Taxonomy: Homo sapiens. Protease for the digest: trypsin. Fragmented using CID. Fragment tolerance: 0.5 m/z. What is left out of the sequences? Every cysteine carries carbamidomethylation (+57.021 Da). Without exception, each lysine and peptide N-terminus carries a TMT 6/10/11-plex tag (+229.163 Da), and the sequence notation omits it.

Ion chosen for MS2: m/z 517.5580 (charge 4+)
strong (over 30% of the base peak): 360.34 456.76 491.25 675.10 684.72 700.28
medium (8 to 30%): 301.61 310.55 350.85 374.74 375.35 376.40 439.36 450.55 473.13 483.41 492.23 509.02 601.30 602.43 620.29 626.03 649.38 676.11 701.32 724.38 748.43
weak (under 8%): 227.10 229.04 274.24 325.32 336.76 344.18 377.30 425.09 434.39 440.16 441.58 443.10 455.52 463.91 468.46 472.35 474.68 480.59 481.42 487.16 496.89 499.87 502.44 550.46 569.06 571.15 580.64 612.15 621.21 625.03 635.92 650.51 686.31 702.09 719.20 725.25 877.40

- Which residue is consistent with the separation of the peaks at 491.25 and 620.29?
  Observed 129.04, residue mass 129.04, matched to glutamate (E).

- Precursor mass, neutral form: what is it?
  First m/z − 1.00728, then × 4: 2066.203 Da.

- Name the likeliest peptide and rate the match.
  IEEVPELPLVVEDK
Estimated probability: 99%

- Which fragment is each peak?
  - y3^2, 310.55
- b4^2, 350.85
- y4^2, 360.34
- b2, 472.35
- y2, 491.25
- y2 13C, 492.23
- b3, 601.30
- b3 13C, 602.43
- y3, 620.29
- y3 13C, 621.21
- y9^2, 635.92
- b10^2, 675.10
- y10^2, 684.72
- b4, 700.28
- b11^2, 724.38